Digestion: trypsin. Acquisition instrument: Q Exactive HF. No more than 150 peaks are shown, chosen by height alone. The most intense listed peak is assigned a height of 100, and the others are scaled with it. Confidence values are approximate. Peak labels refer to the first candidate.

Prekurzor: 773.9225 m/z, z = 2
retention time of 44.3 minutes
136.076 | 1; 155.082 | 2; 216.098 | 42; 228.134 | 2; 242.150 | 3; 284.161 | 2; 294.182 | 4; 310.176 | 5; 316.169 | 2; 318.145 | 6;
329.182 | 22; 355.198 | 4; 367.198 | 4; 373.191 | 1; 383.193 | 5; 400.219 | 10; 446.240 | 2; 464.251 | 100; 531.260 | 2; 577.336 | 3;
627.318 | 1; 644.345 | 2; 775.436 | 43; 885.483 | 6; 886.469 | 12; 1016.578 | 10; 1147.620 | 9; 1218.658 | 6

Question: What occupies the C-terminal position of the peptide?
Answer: Lysine (K)

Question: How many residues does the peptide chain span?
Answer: Number of residues: 14.

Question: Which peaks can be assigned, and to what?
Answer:
ion	m/z
y_2 +YK	310.176
y_3 +G	367.198
y_4 +P	464.251
y_5 +I	577.336
y_9	1016.578
y_10 +M	1147.620
y_11 +A	1218.658
b_2 +TN	216.098
b_3 +L	329.182
b_4 +A	400.219
b_5 +M	531.260
b_6 +L	644.345
y_4-H2O	446.240
y_8-H2O	885.483
y_8-NH3	886.469
b_4-NH3	383.193
b_6-NH3	627.318
internal-PG	155.082
internal-NL	228.134
internal-LQ	242.150
internal-LAM	316.169
internal-PGY	318.145
internal-MLQ	373.191
imm Y	136.076

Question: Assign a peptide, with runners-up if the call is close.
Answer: TNLAMLQPTIPGYK - 99%

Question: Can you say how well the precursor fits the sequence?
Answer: Using the theoretical m/z of 773.9185, one obtains an error of +5.1 ppm.

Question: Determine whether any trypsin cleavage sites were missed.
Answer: No site was missed.

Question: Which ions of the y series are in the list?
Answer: y2, y3, y4, y5, y9, y10 and y11.

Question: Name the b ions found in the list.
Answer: b2, b3, b4, b5 and b6.